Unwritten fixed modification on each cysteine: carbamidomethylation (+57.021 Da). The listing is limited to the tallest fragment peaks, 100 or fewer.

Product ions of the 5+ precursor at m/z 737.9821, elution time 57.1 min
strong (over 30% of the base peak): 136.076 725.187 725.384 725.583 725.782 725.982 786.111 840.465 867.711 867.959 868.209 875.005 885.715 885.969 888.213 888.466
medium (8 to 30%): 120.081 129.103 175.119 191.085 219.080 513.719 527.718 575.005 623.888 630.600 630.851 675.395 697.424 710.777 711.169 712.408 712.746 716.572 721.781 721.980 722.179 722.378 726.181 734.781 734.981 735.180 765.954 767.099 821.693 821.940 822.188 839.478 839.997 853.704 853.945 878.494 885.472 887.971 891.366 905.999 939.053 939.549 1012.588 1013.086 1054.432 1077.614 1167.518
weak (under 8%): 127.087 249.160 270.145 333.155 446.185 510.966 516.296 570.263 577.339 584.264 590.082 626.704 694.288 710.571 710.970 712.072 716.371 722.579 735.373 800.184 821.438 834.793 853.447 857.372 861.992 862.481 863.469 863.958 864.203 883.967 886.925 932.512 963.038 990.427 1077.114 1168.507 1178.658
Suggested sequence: M(+15.99)AGQSREDYIYGFQFKAFHFYLTRALQLLR - 90%
PTMs: oxidation on M1; Theoretical neutral mass: 3684.8664 Da; Error: +2.1 ppm; Share of listed intensity explained: 47%; Bonds covered: 14 of 29; Taxon: Homo sapiens
Interpreted peaks: y1 = 175.119, y10++ = 623.888, y11++ = 697.424, y12++ = 765.954, y12+++ = 510.966, y13++ = 839.478, y14++ = 875.005, y15++ = 939.053, y16++ = 1012.588, y16+++ = 675.395, y18+++ = 767.099, y19++ = 1178.658, y19+++ = 786.111, y20+++ = 840.465, y22+++ = 932.512, b2 = 219.080, b8 = 891.366, b8++ = 446.185, b9 = 1054.432, b9++ = 527.718, b10 = 1167.518, b10++ = 584.264, b9-CH4SO = 990.427, a2 = 191.085, parent-CH4SO^5 = 725.187, int GFQ = 333.155, F immonium = 120.081, Y immonium = 136.076, parent-CH4SO^5 iso1 = 725.384, parent-CH4SO^5 iso2 = 725.583, parent-CH4SO^5 iso3 = 725.782, y15++ iso1 = 939.549, y16++ iso1 = 1013.086

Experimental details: The material is from Homo sapiens. Proteins were proteolysed with trypsin. Method used for fragmentation: HCD.